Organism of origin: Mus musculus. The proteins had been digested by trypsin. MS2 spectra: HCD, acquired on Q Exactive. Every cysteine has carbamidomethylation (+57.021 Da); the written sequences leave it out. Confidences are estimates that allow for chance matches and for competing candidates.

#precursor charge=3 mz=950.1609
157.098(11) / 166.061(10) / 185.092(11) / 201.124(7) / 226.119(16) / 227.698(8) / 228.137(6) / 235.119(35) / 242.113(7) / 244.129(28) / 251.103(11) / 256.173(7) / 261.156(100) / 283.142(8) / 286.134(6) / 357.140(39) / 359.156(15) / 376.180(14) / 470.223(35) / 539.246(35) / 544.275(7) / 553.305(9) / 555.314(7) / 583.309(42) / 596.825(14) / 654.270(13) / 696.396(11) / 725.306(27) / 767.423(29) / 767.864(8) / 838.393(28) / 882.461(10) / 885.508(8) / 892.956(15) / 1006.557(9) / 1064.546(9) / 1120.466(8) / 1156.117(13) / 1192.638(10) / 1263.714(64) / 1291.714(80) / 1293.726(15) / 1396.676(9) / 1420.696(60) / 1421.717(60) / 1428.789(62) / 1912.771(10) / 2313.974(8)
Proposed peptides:
#1 SPGQLQRPTGVAVHPSGDIIIADYDNK	0.99
Chemical formula: C124H198N36O41
Calculated monoisotopic mass: 2847.4515 Da
Bonds covered: 13 of 26
Measured neutral mass: 2847.461 Da
Fragment assignments: 261.156 y(2); 376.180 y(3); 539.246 y(4); 654.270 y(5); 725.306 y(6); 838.393 y(7); 1420.696 y(13); 185.092 b(2); 242.113 b(3); 767.423 b(7); 1192.638 b(12); 596.825 b(12)++; 1291.714 b(13); 892.956 b(18)++; 244.129 y(2)-NH3; 359.156 y(3)-NH3; 157.098 a(2); 1263.714 a(13); 235.119 internal HP; 283.142 internal PGQ; 357.140 internal PSGD; 470.223 internal PSGDI; 583.309 internal PSGDII